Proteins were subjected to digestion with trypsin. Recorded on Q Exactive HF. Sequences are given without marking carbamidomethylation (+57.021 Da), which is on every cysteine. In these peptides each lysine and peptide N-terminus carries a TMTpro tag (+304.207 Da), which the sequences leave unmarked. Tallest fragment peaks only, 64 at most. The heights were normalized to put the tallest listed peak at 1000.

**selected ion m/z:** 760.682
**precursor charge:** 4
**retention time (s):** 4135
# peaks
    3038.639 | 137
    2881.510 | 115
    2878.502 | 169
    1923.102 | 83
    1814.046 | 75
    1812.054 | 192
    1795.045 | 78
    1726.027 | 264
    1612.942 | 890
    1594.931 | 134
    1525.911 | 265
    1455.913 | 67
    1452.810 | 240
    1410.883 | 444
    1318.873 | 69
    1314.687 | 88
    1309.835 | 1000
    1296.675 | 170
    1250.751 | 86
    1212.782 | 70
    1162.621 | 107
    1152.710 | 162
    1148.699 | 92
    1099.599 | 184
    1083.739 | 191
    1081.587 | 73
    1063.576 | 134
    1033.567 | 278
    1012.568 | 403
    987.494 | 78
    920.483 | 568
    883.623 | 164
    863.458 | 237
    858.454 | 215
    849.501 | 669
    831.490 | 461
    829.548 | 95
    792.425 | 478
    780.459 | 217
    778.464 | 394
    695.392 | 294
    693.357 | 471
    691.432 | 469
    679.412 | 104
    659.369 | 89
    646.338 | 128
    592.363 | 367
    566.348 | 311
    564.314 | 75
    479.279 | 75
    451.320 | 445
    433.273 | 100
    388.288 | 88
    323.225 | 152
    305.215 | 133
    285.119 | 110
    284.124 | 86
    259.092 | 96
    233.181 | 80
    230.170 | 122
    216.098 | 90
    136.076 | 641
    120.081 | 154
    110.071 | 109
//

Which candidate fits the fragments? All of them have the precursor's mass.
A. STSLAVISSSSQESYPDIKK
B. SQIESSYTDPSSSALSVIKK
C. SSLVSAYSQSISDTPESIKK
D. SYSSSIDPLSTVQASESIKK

Candidate C. How many b and y ions does each candidate match? 3 for A, 2 for B, 17 for C and 4 for D.

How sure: 0.99
Assignments: y1 451.32, y2 883.62, y4 1083.74, y5 1212.78, y6 1309.84, y7 1410.88, y8 1525.91, y9 1612.94, y10 1726.03, b2 479.28, b3 592.36, b4 691.43, b5 778.46, b6 849.50, b7 1012.57, b8 1099.60, b10 1314.69, y9-H2O 1594.93, y11-H2O 1795.05, y12-H2O 1923.10, b6-H2O 831.49, b8-H2O 1081.59, b10-H2O 1296.68, int SQ 216.10, Y immonium 136.08, cleaved tag 305.22
Likely co-fragmented peptide: QMEVQLEEEYEDK/3 at m/z 760.05, with b2 564.31, y2 566.35, b3 693.36, y3 695.39, b4 792.43, y4 858.45, b5 920.48, y5 987.49, b6 1033.57